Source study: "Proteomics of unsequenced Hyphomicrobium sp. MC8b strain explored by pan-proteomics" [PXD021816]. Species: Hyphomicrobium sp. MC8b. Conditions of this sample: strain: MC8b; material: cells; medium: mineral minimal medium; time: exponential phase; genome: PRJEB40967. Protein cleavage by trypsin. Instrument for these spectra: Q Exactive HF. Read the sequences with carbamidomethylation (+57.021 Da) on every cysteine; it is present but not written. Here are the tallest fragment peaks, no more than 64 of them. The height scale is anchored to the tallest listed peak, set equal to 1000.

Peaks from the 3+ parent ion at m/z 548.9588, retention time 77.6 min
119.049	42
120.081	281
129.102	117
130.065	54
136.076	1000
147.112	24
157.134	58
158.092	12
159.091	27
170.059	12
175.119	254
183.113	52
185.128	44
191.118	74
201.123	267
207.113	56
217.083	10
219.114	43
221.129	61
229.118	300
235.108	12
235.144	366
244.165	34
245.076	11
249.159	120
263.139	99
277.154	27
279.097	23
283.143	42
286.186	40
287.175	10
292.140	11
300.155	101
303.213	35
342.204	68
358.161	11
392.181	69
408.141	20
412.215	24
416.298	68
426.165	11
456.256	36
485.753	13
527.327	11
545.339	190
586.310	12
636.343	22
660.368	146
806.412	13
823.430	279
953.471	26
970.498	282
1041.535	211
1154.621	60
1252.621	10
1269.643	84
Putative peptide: VYIDLAFYDELKR
Posterior probability: 99%
Modifications: none
Chemical formula: C78H117N17O22
Calculated mass: 1643.8559 Da
Mass error: -0.8 ppm
Intensity explained: 88%
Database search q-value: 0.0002
From protein: Metalloprotease (SAMN04488557_3718, A0A1I7NV51)
Order not fixed by the main ion series: V1-Y2
Marked peaks: Imm-Y 136.076, a2 235.144, int ID 229.118, y7 970.498, Imm-F 120.081, y6 823.430, int ID-CO 201.123, y1 175.119, y8 1041.535, y4 545.339, y5 660.368, int YI-CO 249.159, int DLA 300.155, b2 263.139, y10 1269.643, int AF-CO 191.118, int YID 392.181, int IDL 342.204, y3 416.298, y9 1154.621, int LA-CO 157.134, int LA 185.128, int AF 219.114, y2-NH3 286.186, y2 303.213, int YI 277.154, y7-NH3 953.471, y6 2+ 412.215, int YD 279.097, int YDE 408.141, y7 2+ 485.753, y1-NH3 158.092, int FYD 426.165, y4-H2O 527.327, int DEL 358.161, int DE 245.076, int DE-CO 217.083, y10-NH3 1252.621